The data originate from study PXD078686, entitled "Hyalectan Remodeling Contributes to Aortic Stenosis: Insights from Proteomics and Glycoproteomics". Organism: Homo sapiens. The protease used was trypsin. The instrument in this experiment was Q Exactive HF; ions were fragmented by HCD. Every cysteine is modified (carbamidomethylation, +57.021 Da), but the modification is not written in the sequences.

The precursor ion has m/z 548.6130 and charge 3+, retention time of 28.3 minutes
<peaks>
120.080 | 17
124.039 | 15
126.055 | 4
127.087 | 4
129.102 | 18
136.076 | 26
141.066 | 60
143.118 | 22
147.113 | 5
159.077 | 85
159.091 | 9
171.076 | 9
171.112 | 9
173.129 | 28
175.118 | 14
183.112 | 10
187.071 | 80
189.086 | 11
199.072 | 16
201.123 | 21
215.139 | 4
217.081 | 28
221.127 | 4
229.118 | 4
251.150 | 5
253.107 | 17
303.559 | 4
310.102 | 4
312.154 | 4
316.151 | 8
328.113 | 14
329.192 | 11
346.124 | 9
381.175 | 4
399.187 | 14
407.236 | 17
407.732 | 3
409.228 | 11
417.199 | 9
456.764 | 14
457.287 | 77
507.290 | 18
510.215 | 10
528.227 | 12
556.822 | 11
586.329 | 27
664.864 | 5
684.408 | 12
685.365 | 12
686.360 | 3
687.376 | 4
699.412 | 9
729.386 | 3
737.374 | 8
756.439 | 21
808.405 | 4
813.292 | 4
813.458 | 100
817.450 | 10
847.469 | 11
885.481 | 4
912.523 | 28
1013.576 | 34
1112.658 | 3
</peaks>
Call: GEESEVTVGGLEPGRK
Posterior probability: 99%
PTMs: none; Elemental formula: C68H114N20O27; Theoretical neutral mass: 1642.8162 Da; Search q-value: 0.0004; Order not shown by the fragments: G1-E2, S4-E5, P13-R15
Fragment ions:
y1	147.113
y4	457.287
y5	586.329
y6	699.412
y7	756.439
y8	813.458
y8++	407.236
y9	912.523
y9++	456.764
y10	1013.576
y10++	507.290
y11	1112.658
y11++	556.822
y13++	664.864
y14++	729.386
b2	187.071
y1-H2O	129.102
a2	159.077
internal GL-CO	143.118
internal GL	171.112
internal VT-CO	173.129
internal VT-H2O	183.112
internal ES-CO	189.086
internal ES-H2O	199.072
internal VT	201.123
internal ES	217.081
internal EV	229.118
internal SEV	316.151
internal EES-H2O	328.113
internal EES	346.124
internal SEVT	417.199